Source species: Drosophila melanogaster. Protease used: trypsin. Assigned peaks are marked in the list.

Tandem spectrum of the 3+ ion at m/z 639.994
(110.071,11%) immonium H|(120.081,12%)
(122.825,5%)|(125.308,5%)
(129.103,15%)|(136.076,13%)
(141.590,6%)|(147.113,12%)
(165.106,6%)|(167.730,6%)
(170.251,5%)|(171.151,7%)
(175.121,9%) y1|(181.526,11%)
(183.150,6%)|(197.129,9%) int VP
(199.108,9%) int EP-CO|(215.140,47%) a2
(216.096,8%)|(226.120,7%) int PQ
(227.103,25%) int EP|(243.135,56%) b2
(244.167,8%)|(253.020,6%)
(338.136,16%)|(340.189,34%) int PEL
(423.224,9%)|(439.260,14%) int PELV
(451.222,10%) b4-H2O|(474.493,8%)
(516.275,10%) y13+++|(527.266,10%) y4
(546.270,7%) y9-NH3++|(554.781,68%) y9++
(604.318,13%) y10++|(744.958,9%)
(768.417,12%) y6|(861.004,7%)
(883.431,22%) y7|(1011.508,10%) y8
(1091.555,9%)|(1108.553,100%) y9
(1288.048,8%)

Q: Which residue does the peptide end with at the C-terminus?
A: R = arginine.

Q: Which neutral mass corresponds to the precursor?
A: Using (m/z − 1.00728) × 3, the mass is 1916.960 Da.

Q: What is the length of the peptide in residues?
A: The peptide is 16 residues long.

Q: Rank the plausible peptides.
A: LEEPELVPQDQLSHQR [99%]